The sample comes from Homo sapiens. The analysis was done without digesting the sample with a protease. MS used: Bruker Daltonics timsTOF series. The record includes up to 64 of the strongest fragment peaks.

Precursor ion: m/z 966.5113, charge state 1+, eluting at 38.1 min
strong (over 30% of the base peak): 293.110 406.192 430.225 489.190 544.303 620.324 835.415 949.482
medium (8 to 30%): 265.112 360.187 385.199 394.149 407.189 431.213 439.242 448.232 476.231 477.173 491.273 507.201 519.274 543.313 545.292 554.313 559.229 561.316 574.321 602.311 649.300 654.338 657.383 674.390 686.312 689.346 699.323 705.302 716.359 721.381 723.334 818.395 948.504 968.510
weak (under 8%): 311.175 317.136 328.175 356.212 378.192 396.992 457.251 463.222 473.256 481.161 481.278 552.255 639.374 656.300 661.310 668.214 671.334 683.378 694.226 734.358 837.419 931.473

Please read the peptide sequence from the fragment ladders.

Precursor m/z = 966.5113, charge = 1+, neutral mass = 965.504 Da.

From a start of water plus a proton (19.018), the y ions read from the C-terminal end:
y? 448.232: +429.214 = a gap that this step does not resolve
y? 561.316: +113.084 = L/I
y? 674.390: +113.074 = L/I
Going from the last y ion to the whole peptide (MH+): 292.12 = a gap (could be E + Y, in either order)

From a start of one proton (1.007), the b ions read from the N-terminal end:
b2 293.110: +292.103 = a gap (could be E + Y, in either order)
b3 406.192: +113.082 = L/I
b4 519.274: +113.082 = L/I
b5 620.324: +101.050 = T
b6 734.358: +114.034 = N
b7 835.415: +101.057 = T
Last b ion to whole peptide (MH+, less water): 113.09 = L/I

These steps get as far as {292.103}LLTNTL, leaving the gaps open. L = Leu or Ile.

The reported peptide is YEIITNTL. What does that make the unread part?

- YE: calculated 292.106, observed 292.103
Total: 965.507 Da calculated, 965.504 Da from the precursor.

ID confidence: 0.99
Annotated peaks: a2 265.112; b2 293.110; internal TNT 317.136; internal EII 356.212; a3 378.192; b3 406.192; b3 isotope 407.189; y4-18 430.225; y4-17 431.213; y4 448.232; a4 491.273; b4 519.274; y5-18 543.313; y5-17 544.303; y5 561.316; b5-18 602.311; b5 620.324; y6-17 657.383; y6 674.390; b6-18 716.359; b6 734.358; b7-17 818.395; b7 835.415; precursor-18 948.504; precursor-17 949.482